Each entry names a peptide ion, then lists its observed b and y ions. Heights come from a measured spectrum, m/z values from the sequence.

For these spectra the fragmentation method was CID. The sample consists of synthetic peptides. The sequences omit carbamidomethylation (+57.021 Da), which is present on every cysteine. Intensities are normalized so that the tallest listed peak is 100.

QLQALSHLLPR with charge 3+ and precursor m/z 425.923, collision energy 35
778.421,1 = b7;
722.431,2 = y6;
641.362,2 = b6;
635.399,1 = y5;
574.351,8 = y10^2;
554.330,3 = b5;
551.324,2 = b10^2;
517.809,25 = y9^2;
498.340,8 = y4;
453.780,100 = y8^2;
446.256,2 = b8^2;
441.246,1 = b4;
418.261,52 = y7^2;
385.256,9 = y3;
370.208,5 = b3;
361.719,85 = y6^2;
318.203,7 = y5^2;
272.172,8 = y2;
242.150,5 = b2;
193.132,1 = y3^2;
175.119,3 = y1

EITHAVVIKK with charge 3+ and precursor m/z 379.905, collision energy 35
863.499,1 = b8;
750.414,1 = b7;
657.466,1 = y6;
651.346,1 = b6;
586.429,1 = y5;
552.278,2 = b5;
504.832,22 = y9^2;
496.300,21 = b9^2;
487.360,100 = y4;
481.241,5 = b4;
448.290,77 = y8^2;
397.766,14 = y7^2;
388.292,51 = y3;
375.711,2 = b7^2;
344.182,3 = b3;
329.237,11 = y6^2;
326.177,8 = b6^2;
293.718,2 = y5^2;
276.642,2 = b5^2;
275.208,9 = y2;
244.184,57 = y4^2;
243.134,6 = b2;
241.124,1 = b4^2;
194.650,10 = y3^2;
147.113,11 = y1;
138.108,1 = y2^2

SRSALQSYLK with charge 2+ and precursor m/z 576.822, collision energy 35
1006.532,100 = b9;
909.504,20 = y8;
893.448,92 = b8;
822.472,5 = y7;
751.435,5 = y6;
730.384,32 = b7;
643.352,29 = b6;
638.351,6 = y5;
533.306,2 = y9^2;
515.294,11 = b5;
510.292,20 = y4;
503.769,5 = b9^2;
455.256,1 = y8^2;
447.227,9 = b8^2;
423.260,10 = y3;
402.210,2 = b4;
376.221,1 = y6^2;
365.696,4 = b7^2;
331.172,1 = b3;
322.180,1 = b6^2;
260.197,17 = y2;
258.150,1 = b5^2;
244.140,4 = b2

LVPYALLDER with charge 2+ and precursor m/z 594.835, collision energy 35
1075.578,1 = y9;
1014.551,1 = b9;
976.510,20 = y8;
885.508,1 = b8;
879.457,1 = y7;
770.481,2 = b7;
716.394,1 = y6;
657.397,1 = b6;
645.357,1 = y5;
544.313,1 = b5;
538.293,1 = y9^2;
532.273,1 = y4;
488.759,100 = y8^2;
473.276,1 = b4;
440.232,1 = y7^2;
419.188,1 = y3;
310.213,1 = b3;
304.162,2 = y2;
213.160,3 = b2;
175.119,1 = y1

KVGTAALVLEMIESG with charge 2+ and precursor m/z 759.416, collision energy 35
1355.760,8 = b13;
1290.661,4 = y13;
1233.640,1 = y12;
1226.718,67 = b12;
1132.592,1 = y11;
1113.634,42 = b11;
1061.555,4 = y10;
990.518,9 = y9;
982.593,44 = b10;
877.434,40 = y8;
853.551,56 = b9;
778.365,54 = y7;
740.466,100 = b8;
721.900,94 = b14^2;
678.384,87 = b13^2;
665.281,53 = y6;
641.398,48 = b7;
613.862,29 = b12^2;
557.320,16 = b11^2;
536.238,24 = y5;
528.314,17 = b6;
491.800,1 = b10^2;
457.277,5 = b5;
427.279,1 = b9^2;
405.198,10 = y4;
386.240,1 = b4;
292.114,10 = y3;
228.171,1 = b2

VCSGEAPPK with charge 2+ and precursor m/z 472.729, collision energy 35
845.382,9 = y8;
798.345,1 = b8;
701.292,2 = b7;
685.352,100 = y7;
604.240,13 = b6;
598.320,16 = y6;
541.298,5 = y5;
533.202,8 = b5;
423.195,23 = y8^2;
412.255,13 = y4;
404.160,3 = b4;
347.138,6 = b3;
343.179,2 = y7^2;
341.218,23 = y3;
271.153,1 = y5^2;
260.106,35 = b2;
244.166,7 = y2;
147.113,2 = y1